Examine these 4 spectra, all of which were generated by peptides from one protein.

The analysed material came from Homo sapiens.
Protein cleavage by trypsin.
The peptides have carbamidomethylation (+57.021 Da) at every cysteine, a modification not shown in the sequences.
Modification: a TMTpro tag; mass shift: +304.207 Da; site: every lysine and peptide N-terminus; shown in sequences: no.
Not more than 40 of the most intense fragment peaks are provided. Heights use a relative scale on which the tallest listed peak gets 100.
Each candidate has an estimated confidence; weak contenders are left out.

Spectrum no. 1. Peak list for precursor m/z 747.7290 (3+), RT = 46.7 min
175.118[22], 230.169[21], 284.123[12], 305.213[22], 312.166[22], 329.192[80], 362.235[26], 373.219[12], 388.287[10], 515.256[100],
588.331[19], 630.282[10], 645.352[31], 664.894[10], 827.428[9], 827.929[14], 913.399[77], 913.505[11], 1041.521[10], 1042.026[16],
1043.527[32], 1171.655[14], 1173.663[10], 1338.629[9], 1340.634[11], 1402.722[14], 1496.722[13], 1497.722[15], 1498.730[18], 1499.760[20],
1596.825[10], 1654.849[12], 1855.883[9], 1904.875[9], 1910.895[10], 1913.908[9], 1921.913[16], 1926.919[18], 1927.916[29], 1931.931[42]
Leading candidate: GPEGPPGKPGEDGEPGR
Probability correct: 99%
Peak assignments:
  175.118 y(1) +R
  329.192 y(3) +PG
  515.256 y(5) +GE
  630.282 y(6) +D
  913.399 y(9) +PGE
  1402.722 y(11) +GK
  1596.825 y(13) +PP
  827.428 y(14)++ +G
  362.235 b(1) +G
  588.331 b(3) +PE
  645.352 b(4) +G
  664.894 b(8)++
  312.166 y(3)-NH3
  284.123 internal-PEG
  305.213 intact tag
  827.929 y(14)++ iso1

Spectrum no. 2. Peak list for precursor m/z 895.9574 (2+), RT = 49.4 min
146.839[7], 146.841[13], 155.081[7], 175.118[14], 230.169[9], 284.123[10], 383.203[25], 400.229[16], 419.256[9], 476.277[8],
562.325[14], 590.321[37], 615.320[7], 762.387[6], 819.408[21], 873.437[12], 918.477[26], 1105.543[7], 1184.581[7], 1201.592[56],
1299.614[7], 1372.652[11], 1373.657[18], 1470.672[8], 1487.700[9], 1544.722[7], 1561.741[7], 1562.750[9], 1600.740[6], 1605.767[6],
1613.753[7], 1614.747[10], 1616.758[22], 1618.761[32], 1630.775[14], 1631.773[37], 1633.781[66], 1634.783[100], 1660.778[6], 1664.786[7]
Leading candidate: NGNPGEVGFAGSPGAR
Probability correct: 99%
Peak assignments:
  175.118 y(1) +R
  400.229 y(4) +PGA
  615.320 y(7) +AGS
  762.387 y(8) +F
  819.408 y(9) +G
  918.477 y(10) +V
  1201.592 y(13) +PGE
  1372.652 y(15) +GN
  419.256 b(1) +N
  476.277 b(2) +G
  590.321 b(3) +N
  873.437 b(6) +PGE
  383.203 y(4)-NH3
  562.325 a(3)
  155.081 internal-PG
  284.123 internal-PGE
  1373.657 y(15) iso1

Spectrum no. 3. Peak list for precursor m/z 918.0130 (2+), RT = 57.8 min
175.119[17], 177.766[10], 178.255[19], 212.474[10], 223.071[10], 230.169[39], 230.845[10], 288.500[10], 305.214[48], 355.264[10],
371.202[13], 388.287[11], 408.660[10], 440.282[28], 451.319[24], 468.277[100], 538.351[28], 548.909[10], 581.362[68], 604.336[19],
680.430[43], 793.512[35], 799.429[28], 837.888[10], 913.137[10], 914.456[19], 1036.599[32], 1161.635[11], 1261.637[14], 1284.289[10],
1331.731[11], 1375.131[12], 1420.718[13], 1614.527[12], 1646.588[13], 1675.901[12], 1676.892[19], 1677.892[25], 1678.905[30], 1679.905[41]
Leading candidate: YIVLQDTCSK
Probability correct: 99%
Peak assignments:
  451.319 y(1) +K
  538.351 y(2) +S
  799.429 y(4) +TC
  914.456 y(5) +D
  468.277 b(1) +Y
  581.362 b(2) +I
  680.430 b(3) +V
  793.512 b(4) +L
  1036.599 b(6) +QD
  440.282 a(1)
  305.214 intact tag

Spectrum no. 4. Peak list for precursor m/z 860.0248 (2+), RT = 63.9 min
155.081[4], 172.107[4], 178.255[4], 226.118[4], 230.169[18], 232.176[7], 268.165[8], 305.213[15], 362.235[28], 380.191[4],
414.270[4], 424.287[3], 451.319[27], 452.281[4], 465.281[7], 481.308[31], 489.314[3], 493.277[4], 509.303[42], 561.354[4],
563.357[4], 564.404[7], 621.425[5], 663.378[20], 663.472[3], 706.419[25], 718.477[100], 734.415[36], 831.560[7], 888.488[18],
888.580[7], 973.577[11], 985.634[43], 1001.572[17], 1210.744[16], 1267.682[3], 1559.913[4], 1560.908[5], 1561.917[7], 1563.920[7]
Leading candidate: GFPGAPGLPGLK
Probability correct: 99%
Peak assignments:
  451.319 y(1) +K
  564.404 y(2) +L
  621.425 y(3) +G
  718.477 y(4) +P
  831.560 y(5) +L
  888.580 y(6) +G
  985.634 y(7) +P
  1210.744 y(10) +PGA
  362.235 b(1) +G
  509.303 b(2) +F
  663.378 b(4) +PG
  734.415 b(5) +A
  888.488 b(7) +PG
  1001.572 b(8) +L
  481.308 a(2)
  706.419 a(5)
  973.577 a(8)
  155.081 internal-PG
  226.118 internal-PGA
  268.165 internal-PGL
  380.191 internal-PGAPG
  493.277 internal-PGAPGL
  305.213 intact tag

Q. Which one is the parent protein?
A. Collagen alpha-2(V) chain (COL5A2, P05997).

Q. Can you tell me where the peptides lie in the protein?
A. GPEGPPGKPGEDGEPGR (255-271), NGNPGEVGFAGSPGAR (272-287), GFPGAPGLPGLK (288-299), YIVLQDTCSK (1443-1452).

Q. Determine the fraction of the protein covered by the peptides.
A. Of the 1499 residues in the protein, the peptides cover 55, or 4%.